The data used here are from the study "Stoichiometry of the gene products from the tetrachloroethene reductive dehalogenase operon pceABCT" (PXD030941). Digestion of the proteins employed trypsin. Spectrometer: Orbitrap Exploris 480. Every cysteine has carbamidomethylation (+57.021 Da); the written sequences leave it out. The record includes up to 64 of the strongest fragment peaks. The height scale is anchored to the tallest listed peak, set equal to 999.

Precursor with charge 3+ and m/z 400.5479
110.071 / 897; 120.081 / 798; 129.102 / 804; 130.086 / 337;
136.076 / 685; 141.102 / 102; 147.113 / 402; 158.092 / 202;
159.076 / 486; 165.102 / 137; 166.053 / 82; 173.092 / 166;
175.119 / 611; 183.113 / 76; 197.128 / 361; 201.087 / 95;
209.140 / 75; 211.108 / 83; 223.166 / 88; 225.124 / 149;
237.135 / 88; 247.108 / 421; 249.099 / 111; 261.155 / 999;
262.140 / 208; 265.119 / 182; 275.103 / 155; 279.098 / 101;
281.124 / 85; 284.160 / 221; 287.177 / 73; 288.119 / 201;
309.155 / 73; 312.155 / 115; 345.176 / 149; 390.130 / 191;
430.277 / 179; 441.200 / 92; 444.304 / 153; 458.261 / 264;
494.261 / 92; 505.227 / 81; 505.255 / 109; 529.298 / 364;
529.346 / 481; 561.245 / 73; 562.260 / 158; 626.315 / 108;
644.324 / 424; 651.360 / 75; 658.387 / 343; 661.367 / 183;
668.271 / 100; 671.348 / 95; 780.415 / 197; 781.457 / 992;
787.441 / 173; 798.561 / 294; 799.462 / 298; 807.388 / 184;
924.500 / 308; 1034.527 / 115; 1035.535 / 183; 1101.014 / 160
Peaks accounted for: 175.119 y1 +R, 444.304 y3 +LR, 287.177 y4²⁺ +E, 787.441 y6 +VD, 924.500 y7 +H, 158.092 y1-NH3, 671.348 y5-NH3, 1035.535 y8-NH3, 110.071 immonium H, 120.081 immonium F
Leading candidate: FQHVDELRR
Confidence in the match: very strong
Molecular formula: C52H82N18O15
Monoisotopic mass: 1198.6207 Da
Mass error: +1.0 ppm
Backbone bonds with an ion: 5 of 8
Measured neutral mass: 1198.622 Da